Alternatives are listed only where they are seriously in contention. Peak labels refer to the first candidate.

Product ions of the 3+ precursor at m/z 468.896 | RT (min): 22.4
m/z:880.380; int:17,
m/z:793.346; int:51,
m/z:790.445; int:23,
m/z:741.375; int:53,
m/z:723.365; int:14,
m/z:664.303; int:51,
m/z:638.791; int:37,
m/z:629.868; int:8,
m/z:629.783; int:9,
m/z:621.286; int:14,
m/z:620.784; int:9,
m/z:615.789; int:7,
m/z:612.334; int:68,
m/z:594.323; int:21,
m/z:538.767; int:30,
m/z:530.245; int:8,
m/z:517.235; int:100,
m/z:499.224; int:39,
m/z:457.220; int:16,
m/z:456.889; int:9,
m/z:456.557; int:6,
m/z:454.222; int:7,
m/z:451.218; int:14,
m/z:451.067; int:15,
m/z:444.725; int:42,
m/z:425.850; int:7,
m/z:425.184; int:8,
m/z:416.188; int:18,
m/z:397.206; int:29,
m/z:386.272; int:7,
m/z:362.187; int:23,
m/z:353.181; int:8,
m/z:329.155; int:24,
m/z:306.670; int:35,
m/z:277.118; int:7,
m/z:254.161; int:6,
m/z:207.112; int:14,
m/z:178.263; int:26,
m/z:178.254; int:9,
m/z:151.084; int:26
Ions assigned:
m/z 397.21: y3 +SYK
m/z 612.33: y5 +SK
m/z 306.67: y5^2
m/z 741.38: y6 +E
m/z 444.73: y7^2 +F
m/z 538.77: y9^2 +ST
m/z 329.16: b3 +RGD
m/z 416.19: b4 +S
m/z 517.24: b5 +T
m/z 664.30: b6 +F
m/z 793.35: b7 +E
m/z 880.38: b8 +S
m/z 629.78: b11^2 +KSY
m/z 594.32: y5-18
m/z 723.37: y6-18
m/z 362.19: y6-18^2
m/z 615.79: y11-18^2
m/z 499.22: b5-18
m/z 620.78: b11-18^2
m/z 277.12: internal FE
m/z 621.29: b11-18^2 isotope
Call: RGDSTFESKSYK [99%]
Formula: C60H93N17O22
Calculated mass: 1403.6681 Da
Matched intensity: 72%
Bond coverage: 8 of 11
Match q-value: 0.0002
From protein: Fibrinogen alpha chain (FGA, P02671)
Position in protein: 591-602
Species: Homo sapiens
Residues the ladder does not order: R1-D3, S10-Y11

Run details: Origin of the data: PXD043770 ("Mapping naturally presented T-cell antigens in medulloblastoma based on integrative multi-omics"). Taxon: Homo sapiens. Sample conditions: material: brain tumor tissue; clinical group: medulloblastoma; extract: HLA class I immunoprecipitation (W6/32). The peptides under study were measured in the absence of a protease digestion step. The spectra come from Orbitrap Fusion Lumos, and fragmentation was by CID.